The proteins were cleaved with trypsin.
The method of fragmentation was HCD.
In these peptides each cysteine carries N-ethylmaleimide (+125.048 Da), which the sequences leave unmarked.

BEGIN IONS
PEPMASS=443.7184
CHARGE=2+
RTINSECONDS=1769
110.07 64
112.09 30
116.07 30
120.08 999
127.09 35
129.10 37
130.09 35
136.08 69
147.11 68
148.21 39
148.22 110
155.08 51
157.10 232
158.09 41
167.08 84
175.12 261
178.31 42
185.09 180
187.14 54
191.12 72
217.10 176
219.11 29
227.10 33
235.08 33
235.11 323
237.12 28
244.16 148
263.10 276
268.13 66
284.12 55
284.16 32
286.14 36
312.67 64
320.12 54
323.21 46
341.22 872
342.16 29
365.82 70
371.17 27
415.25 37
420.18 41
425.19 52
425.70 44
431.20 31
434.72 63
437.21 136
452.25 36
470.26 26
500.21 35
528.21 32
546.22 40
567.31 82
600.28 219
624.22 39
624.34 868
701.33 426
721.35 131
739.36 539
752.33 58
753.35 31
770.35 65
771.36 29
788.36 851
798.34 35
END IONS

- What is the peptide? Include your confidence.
  FDGPEPPK
Confidence: 99%

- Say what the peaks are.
  120.08: imm. F
127.09: int. GP-CO
129.10: y1-H2O
130.09: y1-NH3
147.11: y1
155.08: int. GP
227.10: int. PE
235.11: a2
244.16: y2
263.10: b2
284.12: int. GPE
284.16: y5²⁺
312.67: y6²⁺
320.12: b3
323.21: y3-H2O
341.22: y3
434.72: precursor-H2O²⁺
452.25: y4-H2O
470.26: y4
528.21: b5-H2O
546.22: b5
567.31: y5
624.34: y6
721.35: y7-H2O
739.36: y7

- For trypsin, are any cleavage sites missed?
  No.

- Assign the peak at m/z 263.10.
  m/z: 263.10 | Ion: b2 | Description: the first 2 residues (FD), charge 1+

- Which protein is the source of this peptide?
  BY PROTMAP: gi|647397343|emb|CDR40319.1| RHTO0S05e01420g1_1 [Rhodosporidium toruloides] (FGENESH: predicted gene_6.480, A0A0K3CGH5, Rhodotorula toruloides), residues 724 to 731 (not unique: other genes encoding it, 2).

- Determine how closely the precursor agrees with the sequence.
  With a calculated m/z of 443.7189, the error comes to -1.1 ppm.